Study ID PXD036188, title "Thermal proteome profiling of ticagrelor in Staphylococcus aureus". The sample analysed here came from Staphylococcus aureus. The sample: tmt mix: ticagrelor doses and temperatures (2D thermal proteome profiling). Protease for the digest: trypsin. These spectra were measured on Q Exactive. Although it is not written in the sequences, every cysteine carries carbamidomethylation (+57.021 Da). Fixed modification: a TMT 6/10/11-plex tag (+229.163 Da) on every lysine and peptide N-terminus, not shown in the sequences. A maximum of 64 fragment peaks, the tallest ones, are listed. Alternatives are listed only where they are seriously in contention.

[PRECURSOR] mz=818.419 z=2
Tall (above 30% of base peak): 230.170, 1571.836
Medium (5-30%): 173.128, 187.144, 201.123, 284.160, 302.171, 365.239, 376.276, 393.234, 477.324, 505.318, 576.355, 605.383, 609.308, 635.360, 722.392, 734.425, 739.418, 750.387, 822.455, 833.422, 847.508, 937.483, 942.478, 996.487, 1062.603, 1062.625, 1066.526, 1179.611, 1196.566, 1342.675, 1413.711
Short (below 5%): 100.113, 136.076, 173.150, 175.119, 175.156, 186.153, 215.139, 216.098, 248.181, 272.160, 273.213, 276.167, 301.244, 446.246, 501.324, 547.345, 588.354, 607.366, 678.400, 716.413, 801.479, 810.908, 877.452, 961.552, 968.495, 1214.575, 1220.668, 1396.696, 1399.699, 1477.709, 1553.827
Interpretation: YLEDM[+15.9949]YAEK
Match probability: 99%
Explained intensity: 44%
Protein: Alanine dehydrogenase 1 (ald1, P63478)
Protein positions: 206-214
Organism: Staphylococcus aureus
Measured neutral mass: 1634.823 Da
Residues the ladder does not order: L2-E3
Labelled peaks: 136.076 [imm(Y)], 230.170 [whole tag], 365.239 [a1], 376.276 [y1], 393.234 [b1], 505.318 [y2], 576.355 [y3], 607.366 [a3], 635.360 [b3], 722.392 [y4-NH3], 739.418 [y4], 750.387 [b4], 822.455 [y5-CH4SO], 833.422 [b5-CH4SO], 937.483 [y6-CH4SO], 996.487 [b6-CH4SO], 1066.526 [y7-CH4SO], 1179.611 [y8-CH4SO], 1196.566 [b8-CH4SO]